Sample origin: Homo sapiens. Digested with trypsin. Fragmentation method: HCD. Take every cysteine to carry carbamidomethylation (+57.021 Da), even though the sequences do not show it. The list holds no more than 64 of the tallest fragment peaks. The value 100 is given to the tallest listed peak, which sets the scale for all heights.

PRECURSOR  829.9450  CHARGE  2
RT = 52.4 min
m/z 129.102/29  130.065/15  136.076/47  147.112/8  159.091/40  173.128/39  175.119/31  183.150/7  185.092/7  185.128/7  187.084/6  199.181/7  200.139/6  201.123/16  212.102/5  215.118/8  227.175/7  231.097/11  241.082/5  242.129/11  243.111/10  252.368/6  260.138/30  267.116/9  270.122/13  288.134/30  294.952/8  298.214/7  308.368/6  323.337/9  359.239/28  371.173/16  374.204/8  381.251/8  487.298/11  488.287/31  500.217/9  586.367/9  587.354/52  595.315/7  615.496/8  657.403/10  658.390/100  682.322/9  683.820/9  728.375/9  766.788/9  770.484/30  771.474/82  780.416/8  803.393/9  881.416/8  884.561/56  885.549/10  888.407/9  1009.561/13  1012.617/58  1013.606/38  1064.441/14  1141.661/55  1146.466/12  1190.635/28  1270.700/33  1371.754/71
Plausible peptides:
#1 WTTEEQLLAVQ(+0.98)AIR: very high
Mods: deamidation on Q11; Theoretical neutral mass: 1657.8675 Da; Precursor error: +4.8 ppm; Explained intensity: 60%; Bonds covered: 11 of 13; Species: Homo sapiens; Measured neutral mass: 1657.875 Da
Interpreted peaks:
m/z 129.102/29[?]  130.065/15[?]  136.076/47[?]  147.112/8[?]  159.091/40[imm(W)]  173.128/39[?]  175.119/31[y1]  183.150/7[?]  185.092/7[?]  185.128/7[internal LA]  187.084/6[?]  199.181/7[internal LL-CO]  200.139/6[?]  201.123/16[?]  212.102/5[?]  215.118/8[?]  227.175/7[internal LL]  231.097/11[internal TE]  241.082/5[?]  242.129/11[?]  243.111/10[?]  252.368/6[?]  260.138/30[a2]  267.116/9[?]  270.122/13[b2-H2O]  288.134/30[b2]  294.952/8[?]  298.214/7[internal LLA]  308.368/6[?]  323.337/9[?]  359.239/28[y3]  371.173/16[b3-H2O]  374.204/8[?]  381.251/8[?]  487.298/11[?]  488.287/31[y4]  500.217/9[b4-H2O]  586.367/9[?]  587.354/52[y5]  595.315/7[?]  615.496/8[?]  657.403/10[?]  658.390/100[y6]  682.322/9[?]  683.820/9[?]  728.375/9[?]  766.788/9[?]  770.484/30[?]  771.474/82[y7]  780.416/8[?]  803.393/9[?]  881.416/8[?]  884.561/56[y8]  885.549/10[?]  888.407/9[b7]  1009.561/13[?]  1012.617/58[y9]  1013.606/38[?]  1064.441/14[?]  1141.661/55[y10]  1146.466/12[?]  1190.635/28[?]  1270.700/33[y11]  1371.754/71[y12]